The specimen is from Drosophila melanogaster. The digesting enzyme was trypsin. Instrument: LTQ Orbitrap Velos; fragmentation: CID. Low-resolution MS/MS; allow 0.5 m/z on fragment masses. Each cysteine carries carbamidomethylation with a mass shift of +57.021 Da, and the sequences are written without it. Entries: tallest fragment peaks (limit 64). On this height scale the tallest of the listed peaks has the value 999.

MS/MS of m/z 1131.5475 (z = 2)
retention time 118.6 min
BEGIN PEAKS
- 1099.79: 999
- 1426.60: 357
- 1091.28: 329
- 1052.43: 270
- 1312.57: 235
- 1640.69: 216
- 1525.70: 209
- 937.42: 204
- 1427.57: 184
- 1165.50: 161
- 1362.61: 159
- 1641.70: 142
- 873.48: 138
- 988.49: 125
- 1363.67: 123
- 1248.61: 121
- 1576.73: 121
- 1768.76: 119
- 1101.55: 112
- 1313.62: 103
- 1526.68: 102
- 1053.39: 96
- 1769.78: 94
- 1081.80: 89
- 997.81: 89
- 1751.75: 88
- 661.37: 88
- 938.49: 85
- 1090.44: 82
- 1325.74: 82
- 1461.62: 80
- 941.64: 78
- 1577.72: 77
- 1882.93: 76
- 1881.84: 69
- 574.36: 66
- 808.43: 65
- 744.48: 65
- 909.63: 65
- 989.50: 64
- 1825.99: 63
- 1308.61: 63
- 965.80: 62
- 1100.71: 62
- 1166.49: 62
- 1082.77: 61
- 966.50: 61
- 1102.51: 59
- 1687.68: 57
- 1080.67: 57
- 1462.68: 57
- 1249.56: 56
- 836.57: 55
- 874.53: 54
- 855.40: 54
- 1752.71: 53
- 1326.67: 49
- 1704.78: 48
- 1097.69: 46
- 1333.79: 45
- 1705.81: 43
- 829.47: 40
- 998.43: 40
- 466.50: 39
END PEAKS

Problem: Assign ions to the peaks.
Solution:
574.36,y_4
661.37,y_5 +S
937.42,y_7 +EM[+15.9949]
1052.43,y_8 +D
1165.50,y_9 +L
1312.57,y_10 +F
1426.60,y_11 +N
1525.70,y_12 +V
1640.69,y_13 +D
1768.76,y_14 +Q
1881.84,y_15 +L
941.64,y_15++
836.57,b_8
1097.69,b_10 +NF
1325.74,b_12 +LD
1825.99,b_16
1751.75,y_14-NH3
1080.67,b_10-NH3
1308.61,b_12-NH3
938.49,y_7 13C
1053.39,y_8 13C
1166.49,y_9 13C
1313.62,y_10 13C
1326.67,b_12 13C
1427.57,y_11 13C
1526.68,y_12 13C
1641.70,y_13 13C
1752.71,y_14-NH3 13C
1769.78,y_14 13C
1882.93,y_15 13C

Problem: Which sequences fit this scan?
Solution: GPILLQDVNFLDEM[+15.9949]SHFDR (99%)

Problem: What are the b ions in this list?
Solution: b8, b10, b12 and b16.

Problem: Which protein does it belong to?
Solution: Catalase (Cat, P17336), residues 46 to 64.